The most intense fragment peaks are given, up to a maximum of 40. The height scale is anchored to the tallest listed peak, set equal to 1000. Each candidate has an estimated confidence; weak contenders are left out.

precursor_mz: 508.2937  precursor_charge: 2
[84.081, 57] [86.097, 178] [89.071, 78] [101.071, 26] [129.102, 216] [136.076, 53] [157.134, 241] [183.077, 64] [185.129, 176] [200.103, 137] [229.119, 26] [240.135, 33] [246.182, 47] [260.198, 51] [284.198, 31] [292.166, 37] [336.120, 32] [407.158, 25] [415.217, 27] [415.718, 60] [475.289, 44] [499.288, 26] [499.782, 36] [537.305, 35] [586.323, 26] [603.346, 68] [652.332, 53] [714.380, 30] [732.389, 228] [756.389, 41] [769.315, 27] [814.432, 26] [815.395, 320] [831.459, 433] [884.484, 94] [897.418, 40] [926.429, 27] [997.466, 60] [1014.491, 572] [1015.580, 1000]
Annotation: y2 (260.198) | y4 (475.289) | y5 (603.346) | y6 (732.389) | y7 (831.459) | b2 (185.129) | b3 (284.198) | b7 (756.389) | b8 (884.484) | y5-17 (586.323) | y6-18 (714.380) | y7-17 (814.432) | a2 (157.134) | precursor-18^2 (499.288) | precursor-17^2 (499.782) | precursor (1015.580) | imm. K-17 (84.081) | imm. L/I (86.097) | imm. Q (101.071)
Best hit: ALVEQSQKL (very high, 99%)
PTMs: none | Chemical formula: C44H78N12O15 | Calculated monoisotopic mass: 1014.5710 Da | Precursor mass error: +1.9 ppm | Protein: RAB6-interacting golgin (GORAB, Q5T7V8) | Observed mass: 1014.573 Da | Stretches of unproven order: A1-L2, S6-Q7
Probable second peptide in the scan: AQYDGAYKV [z=2] - b2 (200.103) | y2 (246.182) | y5 (537.305) | y6 (652.332) | b7 (769.315) | y7 (815.395)

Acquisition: In terms of species, the sample is from Homo sapiens. The sample: run type: fraction series; strain: SK-N-MC expressing HLA-A*02:01; material: cells; health: Ewing sarcoma; treatment: untreated; extract: HLA class I peptides (bb7.2 immunoprecipitation); fraction: 3. No digest: the peptides were measured without adding a protease. The data come from Orbitrap Fusion.